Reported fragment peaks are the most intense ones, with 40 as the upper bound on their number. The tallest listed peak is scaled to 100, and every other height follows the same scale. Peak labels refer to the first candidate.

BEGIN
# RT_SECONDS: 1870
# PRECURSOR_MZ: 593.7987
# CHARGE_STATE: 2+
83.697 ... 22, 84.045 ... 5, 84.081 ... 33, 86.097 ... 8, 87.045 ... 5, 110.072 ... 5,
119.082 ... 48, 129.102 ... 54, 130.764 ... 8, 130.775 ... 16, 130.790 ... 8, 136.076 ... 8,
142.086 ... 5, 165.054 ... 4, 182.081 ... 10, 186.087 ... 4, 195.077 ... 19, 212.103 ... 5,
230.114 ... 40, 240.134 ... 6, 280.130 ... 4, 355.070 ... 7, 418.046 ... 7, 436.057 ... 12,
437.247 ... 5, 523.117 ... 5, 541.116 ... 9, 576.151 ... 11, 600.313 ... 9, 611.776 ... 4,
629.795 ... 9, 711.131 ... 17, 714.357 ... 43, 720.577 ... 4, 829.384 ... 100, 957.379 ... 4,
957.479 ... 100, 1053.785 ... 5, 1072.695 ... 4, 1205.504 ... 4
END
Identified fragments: 182.081 [y1 +Y], 437.247 [y3 +RV], 600.313 [y4 +Y], 714.357 [y5 +N], 829.384 [y6 +D], 957.479 [y7 +K], 230.114 [b2 +TQ], 212.103 [b2-H2O], 84.045 [immonium Q-NH3], 84.081 [immonium K-NH3], 136.076 [immonium Y]
Proposed peptides:
- TQKDNYRVY	near certain, 99%
Modified residues: none; Chemical formula: C52H79N15O17; Monoisotopic mass: 1185.5778 Da; Precursor mass error: +4.2 ppm; Share of listed intensity explained: 53%; Protein: Neutrophil cytosol factor 4 (NCF4, Q15080); Organism: Homo sapiens; Precursor neutral mass: 1185.583 Da

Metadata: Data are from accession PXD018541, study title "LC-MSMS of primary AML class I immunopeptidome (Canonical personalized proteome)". The sample is from Homo sapiens. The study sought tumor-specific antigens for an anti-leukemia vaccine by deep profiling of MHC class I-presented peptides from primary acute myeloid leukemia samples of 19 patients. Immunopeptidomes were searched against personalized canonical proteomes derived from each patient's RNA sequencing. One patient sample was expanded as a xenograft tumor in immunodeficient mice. The experiment did not involve protease digestion of the sample. Spectrometer: Q Exactive HF.